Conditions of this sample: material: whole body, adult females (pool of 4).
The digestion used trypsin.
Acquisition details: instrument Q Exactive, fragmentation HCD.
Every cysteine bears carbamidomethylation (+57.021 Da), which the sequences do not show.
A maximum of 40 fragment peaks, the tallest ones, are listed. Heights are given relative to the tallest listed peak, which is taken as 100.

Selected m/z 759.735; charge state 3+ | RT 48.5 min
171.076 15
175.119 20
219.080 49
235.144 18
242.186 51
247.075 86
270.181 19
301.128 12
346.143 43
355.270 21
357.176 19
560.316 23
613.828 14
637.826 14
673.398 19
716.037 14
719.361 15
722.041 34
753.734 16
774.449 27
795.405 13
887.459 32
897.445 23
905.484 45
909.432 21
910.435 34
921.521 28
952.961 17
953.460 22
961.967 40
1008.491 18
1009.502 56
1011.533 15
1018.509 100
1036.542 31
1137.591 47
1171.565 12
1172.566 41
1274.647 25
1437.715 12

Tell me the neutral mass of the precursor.
Mass (neutral) 2276.183 Da, computed as (m/z − 1.00728) × 3.

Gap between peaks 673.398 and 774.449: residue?
The interval measures 101.051 and matches threonine (T), residue mass 101.048.

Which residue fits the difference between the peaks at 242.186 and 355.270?
The distance between the peaks is 113.084, which fits the residue mass of leucine or isoleucine (L/I), 113.084.

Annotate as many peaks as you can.
175.119 y1+; 560.316 y5+; 673.398 y6+; 774.449 y7+; 921.521 y8+; 1036.542 y9+; 1137.591 y10+; 1274.647 y11+; 637.826 y11++; 1437.715 y12+; 719.361 y12++; 897.445 y15++; 961.967 y16++; 1018.509 y17++; 722.041 y18+++; 242.186 b2+; 355.270 b3+; 952.961 y16-H2O++; 953.460 y16-NH3++; 1009.502 y17-H2O++; 753.734 prec-H2O+++; 301.128 internal YH; 357.176 internal IEN

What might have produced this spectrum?
IKIENLEYHTDFTLTNAVR
Estimated probability: 99%